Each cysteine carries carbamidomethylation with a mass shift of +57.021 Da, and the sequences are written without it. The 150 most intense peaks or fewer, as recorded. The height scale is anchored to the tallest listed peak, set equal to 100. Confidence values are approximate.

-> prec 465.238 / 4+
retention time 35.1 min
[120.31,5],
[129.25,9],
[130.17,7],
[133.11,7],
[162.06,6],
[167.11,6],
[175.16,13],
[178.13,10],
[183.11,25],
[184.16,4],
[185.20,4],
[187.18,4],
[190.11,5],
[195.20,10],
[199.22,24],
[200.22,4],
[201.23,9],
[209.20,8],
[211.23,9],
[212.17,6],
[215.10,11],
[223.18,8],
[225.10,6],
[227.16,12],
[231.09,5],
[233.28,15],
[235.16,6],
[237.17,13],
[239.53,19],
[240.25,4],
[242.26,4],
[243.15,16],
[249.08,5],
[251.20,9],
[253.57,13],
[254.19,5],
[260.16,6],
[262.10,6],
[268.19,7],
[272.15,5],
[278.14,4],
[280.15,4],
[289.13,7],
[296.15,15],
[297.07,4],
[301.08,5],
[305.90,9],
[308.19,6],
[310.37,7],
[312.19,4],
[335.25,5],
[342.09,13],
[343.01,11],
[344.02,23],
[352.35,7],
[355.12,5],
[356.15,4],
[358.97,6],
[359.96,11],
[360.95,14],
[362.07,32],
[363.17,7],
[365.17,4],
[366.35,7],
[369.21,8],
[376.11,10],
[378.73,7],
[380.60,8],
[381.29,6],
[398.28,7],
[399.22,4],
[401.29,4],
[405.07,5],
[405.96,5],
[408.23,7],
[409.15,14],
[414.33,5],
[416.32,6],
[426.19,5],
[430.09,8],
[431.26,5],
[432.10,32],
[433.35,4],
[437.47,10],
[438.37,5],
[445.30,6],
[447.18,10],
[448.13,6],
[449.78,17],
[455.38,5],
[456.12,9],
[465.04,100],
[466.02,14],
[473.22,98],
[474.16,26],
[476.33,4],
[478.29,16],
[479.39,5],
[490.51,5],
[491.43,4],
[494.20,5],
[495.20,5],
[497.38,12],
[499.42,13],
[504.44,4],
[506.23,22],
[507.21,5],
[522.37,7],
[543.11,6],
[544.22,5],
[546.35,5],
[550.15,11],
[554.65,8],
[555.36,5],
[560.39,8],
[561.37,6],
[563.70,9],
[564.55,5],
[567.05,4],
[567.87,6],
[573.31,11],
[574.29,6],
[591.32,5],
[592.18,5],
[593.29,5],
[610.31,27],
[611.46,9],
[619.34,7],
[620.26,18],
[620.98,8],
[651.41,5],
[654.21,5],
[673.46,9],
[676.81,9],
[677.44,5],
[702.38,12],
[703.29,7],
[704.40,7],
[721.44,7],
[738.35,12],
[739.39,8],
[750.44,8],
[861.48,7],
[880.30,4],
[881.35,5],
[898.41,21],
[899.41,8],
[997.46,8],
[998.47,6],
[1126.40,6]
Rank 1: PLTGHLLEVCQHPNSR
Assignment confidence: near certain
Theoretical neutral mass: 1856.9316 Da
Intensity explained: 30%
Species: Homo sapiens
Observed mass: 1856.923 Da
What each peak is:
175.16	y1
262.10	y2
376.11	y3
473.22	y4
237.17	y4++
610.31	y5
305.90	y5++
738.35	y6
898.41	y7
449.78	y7++
997.46	y8
499.42	y8++
563.70	y9++
620.26	y10++
676.81	y11++
211.23	b2
312.19	b3
369.21	b4
506.23	b5
619.34	b6
861.48	b8
183.11	a2
478.29	a5
474.16	y4 13C
507.21	b5 13C
611.46	y5 13C
739.39	y6 13C
899.41	y7 13C
998.47	y8 13C

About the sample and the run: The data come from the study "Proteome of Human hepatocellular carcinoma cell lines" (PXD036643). The material is from Homo sapiens. Recorded for this sample: run type: fraction series; strain: HCCLM3; material: cultured cells; health: hepatocellular carcinoma; medium: DMEM with 10% fetal bovine serum; extract: whole-cell lysate tryptic peptides, high-pH reversed-phase fractionated; fraction: 6. Protease: trypsin. The instrument in this experiment was Q Exactive HF; ions were fragmented by HCD. The fragment scans are low resolution (about ±0.5 m/z).